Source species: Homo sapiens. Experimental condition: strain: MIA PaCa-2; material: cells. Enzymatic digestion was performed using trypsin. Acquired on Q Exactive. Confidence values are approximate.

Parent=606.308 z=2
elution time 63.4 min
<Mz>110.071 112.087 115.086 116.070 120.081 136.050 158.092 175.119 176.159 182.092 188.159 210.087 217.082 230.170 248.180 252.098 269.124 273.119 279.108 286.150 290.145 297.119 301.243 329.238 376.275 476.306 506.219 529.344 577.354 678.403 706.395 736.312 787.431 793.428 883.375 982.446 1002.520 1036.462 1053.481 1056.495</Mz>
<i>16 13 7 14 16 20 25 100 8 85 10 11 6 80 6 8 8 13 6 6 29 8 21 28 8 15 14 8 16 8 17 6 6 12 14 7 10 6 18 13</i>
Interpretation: (tmt)-VFTESEDR 99%
Modified residues: a TMT 6/10/11-plex tag on the N-terminus; Matched intensity: 60%; Backbone bonds with an ion: 7 of 7; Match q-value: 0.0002; From protein: Phospholipase A-2-activating protein (PLAA, Q9Y263); Protein positions: 296-303; Organism: Homo sapiens; Residues whose order the peaks leave open: none
What each peak is:
- 112.09: imm(R-NH3)
- 120.08: imm(F)
- 158.09: y1-NH3
- 175.12: y1
- 217.08: internal-ES
- 230.17: tag ion
- 273.12: y2-NH3
- 290.15: y2
- 301.24: a1
- 329.24: b1
- 476.31: b2
- 506.22: y4
- 577.35: b3
- 678.40: a4
- 706.40: b4
- 736.31: y6
- 793.43: b5
- 883.38: y7